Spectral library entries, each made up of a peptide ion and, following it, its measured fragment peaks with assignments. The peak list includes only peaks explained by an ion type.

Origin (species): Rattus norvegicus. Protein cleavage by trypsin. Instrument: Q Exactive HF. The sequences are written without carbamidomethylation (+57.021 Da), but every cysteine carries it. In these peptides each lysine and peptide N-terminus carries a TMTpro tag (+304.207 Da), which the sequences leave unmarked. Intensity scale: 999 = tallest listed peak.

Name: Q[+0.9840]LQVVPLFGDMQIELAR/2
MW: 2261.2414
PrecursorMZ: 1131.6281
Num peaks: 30
120.081 41 F immonium
175.119 69 y1+
211.144 19 internal PL
305.215 83 tag ion
359.240 53 y3+
406.262 45 a1+
434.257 222 b1+
519.345 26 a2+
530.262 29 internal PLFGD
547.341 135 b2+
647.404 40 a3+
675.400 339 b3+
746.474 83 a4+
774.468 449 b4+
845.541 46 a5+
860.466 359 y7+
873.537 475 b5+
975.490 22 y8+
1032.514 85 y9+
1083.675 24 b7+
1179.583 66 y10+
1292.667 45 y11+
1372.696 29 y12-NH3+
1389.721 999 y12+
1470.777 26 y13-H2O+
1488.791 235 y13+
1587.859 151 y14+
1698.892 33 y15-NH3+
1715.916 98 y15+
1829.000 128 y16+
Confidence: firm

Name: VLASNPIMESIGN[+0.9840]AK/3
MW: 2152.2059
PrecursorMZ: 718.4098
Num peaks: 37
171.113 15 internal IG
173.129 26 internal SI-CO
183.149 144 internal PI-CO
184.072 13 internal SN-H2O
201.124 24 internal SI
202.082 26 internal SN
211.144 46 internal PI
244.093 14 internal GN[+0.9840]A
261.090 34 internal ME
305.215 98 tag ion
330.112 62 internal MES-H2O
342.185 14 internal PIM
348.122 14 internal MES
376.288 34 a1+
404.283 128 b1+
451.320 301 y1+
471.228 19 internal PIME
517.367 105 b2+
522.357 181 y2+
588.405 147 b3+
637.385 102 y3+
657.426 76 b4-H2O+
675.437 93 b4+
676.395 26 y4-H2O+
694.406 496 y4+
761.485 41 a5+
771.469 167 b5-H2O+
789.480 999 b5+
807.491 54 y5+
886.533 198 b6+
894.524 43 y6+
971.622 72 a7+
982.588 27 b7-NH3+
999.616 202 b7+
1023.561 24 y7+
1154.605 33 y8+
1328.722 37 b10-H2O+
Confidence: firm

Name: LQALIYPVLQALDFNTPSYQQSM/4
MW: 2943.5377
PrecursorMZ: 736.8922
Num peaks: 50
120.081 210 F immonium
136.076 477 Y immonium
150.058 195 y1+
157.097 21 internal PS-CO
167.081 23 internal PS-H2O
169.133 87 internal PV-CO
185.092 41 internal PS
197.128 100 internal PV
198.087 21 internal NT-H2O
200.103 16 internal QA
216.098 49 internal NT
219.080 19 y2-H2O+
235.108 19 internal DF-CO
237.090 163 y2+
242.150 47 internal LQ
257.124 32 internal QQ
263.103 20 internal DF
292.129 49 internal YQ
305.214 32 tag ion
310.213 62 internal PVL
313.187 47 internal QAL
330.145 37 internal PSY-H2O
347.138 62 y3-H2O+
348.155 26 internal PSY
360.192 22 internal YPV
365.148 20 y3+
418.298 94 b1+
420.188 16 internal YQQ
428.216 18 internal QALD
438.271 88 internal PVLQ
473.275 24 internal IYPV
475.197 41 y4-H2O+
476.181 21 y4-NH3+
476.214 100 internal PSYQ
509.308 106 internal PVLQA
546.358 239 b2+
589.399 30 a3+
604.272 50 internal PSYQQ
617.394 753 b3+
622.392 52 internal PVLQAL
702.484 74 a4+
730.478 999 b4+
815.567 26 a5+
822.344 25 y7-H2O+
823.329 26 y7-NH3+
840.355 122 y7+
843.562 749 b5+
978.632 19 a6+
1006.626 402 b6+
1202.744 28 b8+
Confidence: firm